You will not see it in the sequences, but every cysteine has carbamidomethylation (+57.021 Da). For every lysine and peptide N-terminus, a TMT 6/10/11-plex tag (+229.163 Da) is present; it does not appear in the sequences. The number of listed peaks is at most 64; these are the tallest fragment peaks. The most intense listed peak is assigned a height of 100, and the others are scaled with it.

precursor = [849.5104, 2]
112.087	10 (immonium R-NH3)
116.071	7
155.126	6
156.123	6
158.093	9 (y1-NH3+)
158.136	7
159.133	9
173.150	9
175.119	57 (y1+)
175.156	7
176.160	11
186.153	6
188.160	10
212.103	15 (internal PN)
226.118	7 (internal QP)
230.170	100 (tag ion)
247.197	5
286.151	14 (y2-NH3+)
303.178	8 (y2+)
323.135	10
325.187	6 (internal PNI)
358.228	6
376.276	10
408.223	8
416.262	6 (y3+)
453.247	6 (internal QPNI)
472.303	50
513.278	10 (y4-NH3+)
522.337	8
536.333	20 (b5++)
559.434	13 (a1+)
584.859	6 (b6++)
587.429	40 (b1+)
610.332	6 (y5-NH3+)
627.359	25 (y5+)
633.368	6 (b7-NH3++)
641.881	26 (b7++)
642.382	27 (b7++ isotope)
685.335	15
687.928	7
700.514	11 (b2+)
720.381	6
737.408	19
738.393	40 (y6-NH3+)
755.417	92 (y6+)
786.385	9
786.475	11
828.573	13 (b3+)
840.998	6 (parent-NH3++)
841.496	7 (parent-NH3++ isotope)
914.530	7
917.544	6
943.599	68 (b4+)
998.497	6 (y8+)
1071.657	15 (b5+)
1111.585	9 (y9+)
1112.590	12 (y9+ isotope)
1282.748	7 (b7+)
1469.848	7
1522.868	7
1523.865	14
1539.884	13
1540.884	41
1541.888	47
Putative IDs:
- KLQDQPNIQR (99%)
Monoisotopic mass: 1696.9990 Da; Bonds covered: 9 of 9; From protein: Pregnancy zone protein (Pzp, Q61838); Order not fixed by the main ion series: none

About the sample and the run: Species of origin: Mus musculus. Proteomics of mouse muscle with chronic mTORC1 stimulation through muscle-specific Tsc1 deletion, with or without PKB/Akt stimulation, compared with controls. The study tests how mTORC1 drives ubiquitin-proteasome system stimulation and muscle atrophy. The digesting enzyme was trypsin. Acquisition was done on Q Exactive HF.